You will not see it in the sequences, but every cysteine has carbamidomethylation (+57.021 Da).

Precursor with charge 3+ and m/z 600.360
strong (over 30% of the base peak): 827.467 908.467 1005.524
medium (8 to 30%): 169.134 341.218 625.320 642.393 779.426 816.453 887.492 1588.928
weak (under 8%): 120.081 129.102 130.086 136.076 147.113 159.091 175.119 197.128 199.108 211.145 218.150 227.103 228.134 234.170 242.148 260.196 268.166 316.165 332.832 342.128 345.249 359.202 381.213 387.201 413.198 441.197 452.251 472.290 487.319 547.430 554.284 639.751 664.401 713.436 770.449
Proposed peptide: LPPRPAGLGLGGAGLLPSR
ID confidence: good
Runners-up: none
Chemical formula: C81H139N25O21; Monoisotopic mass: 1798.0577 Da; Explained intensity: 31%; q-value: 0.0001; Protein: AIG1-type G domain-containing protein (CHLRE_17g734300v5, A0A2K3CR90); Position in protein: 39-57; Order not shown by the fragments: L1-P2, P3-L10, G14-L15, P17-S18
Assignments: 175.119 (y1), 359.202 (y3), 472.290 (y4), 642.393 (y6), 713.436 (y7), 770.449 (y8), 827.467 (y9), 1588.928 (y17), 211.145 (b2), 664.401 (b15²⁺), 228.134 (y4-NH3²⁺), 242.148 (internal AGL), 341.218 (internal GLGL)

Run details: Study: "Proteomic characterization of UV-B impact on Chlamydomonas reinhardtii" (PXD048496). The sample originates from Chlamydomonas reinhardtii. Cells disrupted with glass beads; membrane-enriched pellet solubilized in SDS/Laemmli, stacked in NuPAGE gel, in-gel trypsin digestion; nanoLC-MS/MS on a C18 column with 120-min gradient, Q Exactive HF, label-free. Proteins were proteolysed with trypsin. Instrument of acquisition: Q Exactive HF.